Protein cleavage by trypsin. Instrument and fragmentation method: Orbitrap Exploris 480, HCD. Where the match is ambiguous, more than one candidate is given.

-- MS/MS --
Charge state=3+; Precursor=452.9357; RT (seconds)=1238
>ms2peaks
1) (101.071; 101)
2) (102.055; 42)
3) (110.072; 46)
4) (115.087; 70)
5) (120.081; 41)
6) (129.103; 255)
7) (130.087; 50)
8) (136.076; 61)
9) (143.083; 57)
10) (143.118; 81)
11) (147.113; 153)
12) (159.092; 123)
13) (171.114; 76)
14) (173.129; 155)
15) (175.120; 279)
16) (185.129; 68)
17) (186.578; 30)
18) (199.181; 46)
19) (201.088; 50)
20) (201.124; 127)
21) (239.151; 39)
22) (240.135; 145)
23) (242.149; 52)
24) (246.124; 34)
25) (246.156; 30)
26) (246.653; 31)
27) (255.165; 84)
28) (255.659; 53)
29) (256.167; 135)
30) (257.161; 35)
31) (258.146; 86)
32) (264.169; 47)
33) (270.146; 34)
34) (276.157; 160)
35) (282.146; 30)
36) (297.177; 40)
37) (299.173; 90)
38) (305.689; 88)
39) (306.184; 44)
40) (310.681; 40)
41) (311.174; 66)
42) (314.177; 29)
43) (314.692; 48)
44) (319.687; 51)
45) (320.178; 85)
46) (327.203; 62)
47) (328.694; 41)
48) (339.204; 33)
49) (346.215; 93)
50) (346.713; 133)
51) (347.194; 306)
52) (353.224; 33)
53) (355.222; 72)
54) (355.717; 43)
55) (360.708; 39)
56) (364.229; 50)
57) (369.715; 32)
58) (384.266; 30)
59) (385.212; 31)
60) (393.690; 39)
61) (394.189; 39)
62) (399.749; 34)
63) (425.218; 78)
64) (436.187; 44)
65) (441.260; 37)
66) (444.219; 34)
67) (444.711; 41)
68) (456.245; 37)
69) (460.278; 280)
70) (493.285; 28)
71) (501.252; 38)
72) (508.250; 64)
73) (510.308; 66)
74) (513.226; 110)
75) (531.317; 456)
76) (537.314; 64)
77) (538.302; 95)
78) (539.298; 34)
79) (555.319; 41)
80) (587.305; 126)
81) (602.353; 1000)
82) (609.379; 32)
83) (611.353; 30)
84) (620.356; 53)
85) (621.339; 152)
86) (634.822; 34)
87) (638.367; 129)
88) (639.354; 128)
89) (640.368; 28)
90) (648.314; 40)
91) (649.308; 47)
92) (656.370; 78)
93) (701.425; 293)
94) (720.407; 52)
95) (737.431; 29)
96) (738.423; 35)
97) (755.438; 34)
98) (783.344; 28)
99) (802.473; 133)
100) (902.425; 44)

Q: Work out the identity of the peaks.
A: 147.113 -> y1, 276.157 -> y2, 347.194 -> y3, 460.278 -> y4, 531.317 -> y5, 602.353 -> y6, 701.425 -> y7, 802.473 -> y8, 257.161 -> b2, 555.319 -> b5, 656.370 -> b6, 328.694 -> b6++, 755.438 -> b7, 129.103 -> y1-H2O, 130.087 -> y1-NH3, 258.146 -> y2-H2O, 239.151 -> b2-H2O, 240.135 -> b2-NH3, 425.218 -> b4-NH3, 537.314 -> b5-H2O, 538.302 -> b5-NH3, 638.367 -> b6-H2O, 639.354 -> b6-NH3, 319.687 -> b6-H2O++, 320.178 -> b6-NH3++, 737.431 -> b7-H2O, 738.423 -> b7-NH3, 369.715 -> b7-NH3++, 101.071 -> a1, 115.087 -> AA-CO internal, 143.083 -> AA internal, 143.118 -> GL-CO internal, 171.114 -> GL internal, 173.129 -> TV-CO internal, 185.129 -> AL internal, 201.088 -> AE internal, 201.124 -> TV internal, 242.149 -> VAA internal, 256.167 -> AAL internal, 299.173 -> QGL internal, 327.203 -> AALA internal, 385.212 -> ALAE internal, 102.055 -> Imm-E

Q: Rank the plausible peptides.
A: QKQGLTVAALAEK
Confidence: confident